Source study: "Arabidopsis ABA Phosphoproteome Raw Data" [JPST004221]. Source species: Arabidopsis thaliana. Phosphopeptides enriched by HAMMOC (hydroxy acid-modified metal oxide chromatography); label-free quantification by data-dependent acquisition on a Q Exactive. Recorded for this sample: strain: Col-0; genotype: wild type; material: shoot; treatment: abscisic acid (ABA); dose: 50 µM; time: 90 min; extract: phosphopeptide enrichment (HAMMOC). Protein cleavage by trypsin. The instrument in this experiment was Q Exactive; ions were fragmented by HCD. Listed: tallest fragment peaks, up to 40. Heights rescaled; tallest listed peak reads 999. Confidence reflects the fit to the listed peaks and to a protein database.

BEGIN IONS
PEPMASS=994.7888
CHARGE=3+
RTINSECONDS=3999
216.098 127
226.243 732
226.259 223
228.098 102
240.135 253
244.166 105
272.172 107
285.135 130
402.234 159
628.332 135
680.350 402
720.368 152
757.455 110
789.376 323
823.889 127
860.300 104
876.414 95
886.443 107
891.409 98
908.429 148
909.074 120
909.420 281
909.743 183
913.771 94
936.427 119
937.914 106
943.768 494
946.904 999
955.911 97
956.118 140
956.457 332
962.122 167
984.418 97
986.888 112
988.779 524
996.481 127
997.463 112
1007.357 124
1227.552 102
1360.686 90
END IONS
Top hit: EKPSSPPTFDDGPTS[+79.9663]PPASLHEPEPSAK
ID confidence: 45%
Alternative assignments: EKPSSPPTFDDGPT[+79.9663]SPPASLHEPEPSAK (5%); anything else (50%)
The peaks do not settle the modification site.
Precursor neutral mass: 2981.345 Da
Marked peaks under the best match: 988.779 p-H2O^3, 680.350 y13^2, 240.135 b2-H2O, 962.122 p-H3PO4^3, 402.234 y4, 628.332 y6, 909.074 y26^3, 1227.552 y23^2, 891.409 y17^2, 876.414 y8-H2O